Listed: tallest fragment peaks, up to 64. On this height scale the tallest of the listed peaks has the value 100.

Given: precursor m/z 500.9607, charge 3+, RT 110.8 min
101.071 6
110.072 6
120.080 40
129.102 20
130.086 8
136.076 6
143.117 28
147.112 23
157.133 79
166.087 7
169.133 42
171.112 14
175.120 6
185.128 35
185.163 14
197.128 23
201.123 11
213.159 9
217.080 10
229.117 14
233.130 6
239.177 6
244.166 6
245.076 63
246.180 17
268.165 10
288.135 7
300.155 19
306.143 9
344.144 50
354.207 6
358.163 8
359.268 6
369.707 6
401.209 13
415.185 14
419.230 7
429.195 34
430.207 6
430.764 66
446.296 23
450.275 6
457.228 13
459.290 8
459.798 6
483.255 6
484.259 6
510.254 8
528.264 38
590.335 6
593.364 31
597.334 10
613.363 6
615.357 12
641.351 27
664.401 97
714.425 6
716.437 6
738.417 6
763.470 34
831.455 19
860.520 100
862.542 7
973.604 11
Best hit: ALEDVLPVAFSIVK
Estimated probability: 50%
Alternatives: ALDEVLPVAFSIVK (40%)
The evidence is split between these peptides.
Measured neutral mass: 1499.860 Da
Peak labels under the best match: 120.08: imm. F, 129.10: y1-18, 130.09: y1-17, 143.12: internal VA-28, 147.11: y1, 157.13: a2, 169.13: internal PV-28, 171.11: internal VA, 185.13: b2, 185.16: internal VL-28, 197.13: internal PV, 201.12: internal SI, 213.16: internal VL, 217.08: internal ED-28, 245.08: internal ED, 246.18: y2, 268.17: internal PVA, 288.14: internal AFS-18, 306.14: internal AFS, 344.14: internal EDV, 359.27: y3, 419.23: internal AFSI, 429.20: b4, 430.76: y8^2+, 446.30: y4, 457.23: internal LEDV, 510.25: b5-18, 528.26: b5, 593.36: y5, 641.35: b6, 664.40: y6, 763.47: y7, 860.52: y8, 973.60: y9

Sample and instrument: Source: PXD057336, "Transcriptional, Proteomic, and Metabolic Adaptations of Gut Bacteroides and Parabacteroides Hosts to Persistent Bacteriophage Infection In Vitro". Digestion was done with trypsin. Run on Orbitrap Exploris 480, fragmented with HCD.